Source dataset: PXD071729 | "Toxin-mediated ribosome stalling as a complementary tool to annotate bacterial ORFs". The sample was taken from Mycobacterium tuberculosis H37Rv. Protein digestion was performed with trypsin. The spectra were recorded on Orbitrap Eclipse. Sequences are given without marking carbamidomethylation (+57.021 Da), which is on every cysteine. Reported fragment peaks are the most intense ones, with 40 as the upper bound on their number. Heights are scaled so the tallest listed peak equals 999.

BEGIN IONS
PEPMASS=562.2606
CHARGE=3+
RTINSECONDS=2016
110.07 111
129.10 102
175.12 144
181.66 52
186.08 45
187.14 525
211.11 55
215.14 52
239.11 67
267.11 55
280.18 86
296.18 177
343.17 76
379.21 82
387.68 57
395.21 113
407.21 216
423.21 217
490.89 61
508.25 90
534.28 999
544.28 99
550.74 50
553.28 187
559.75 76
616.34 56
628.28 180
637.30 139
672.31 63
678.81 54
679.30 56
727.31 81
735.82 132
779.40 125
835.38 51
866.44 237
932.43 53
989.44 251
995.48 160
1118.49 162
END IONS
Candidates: {"TINTHEGGTHEEGFR": 0.99}
Mods: none
Monoisotopic mass: 1683.7601 Da
Precursor mass error: -0.1 ppm
Backbone bonds with an ion: 11 of 14
Organism: Mycobacterium tuberculosis
Observed mass: 1683.760 Da
Termini: one end was not made by the enzyme
Order not fixed by the main ion series: T1-I2, G8-T9, G13-F14
Identified fragments:
  110.07 Imm-H
  175.12 y(1)
  187.14 a(2)
  215.14 b(2)
  267.11 int HE
  379.21 y(3)
  387.68 y(6)^2+
  490.89 y(13)^3+
  508.25 y(4)
  550.74 y(10)-H2O^2+
  559.75 y(10)^2+
  628.28 y(11)^2+
  637.30 y(5)
  678.81 y(12)^2+
  679.30 b(6)-NH3
  727.31 y(13)-NH3^2+
  735.82 y(13)^2+
  932.43 y(8)
  989.44 y(9)
  1118.49 y(10)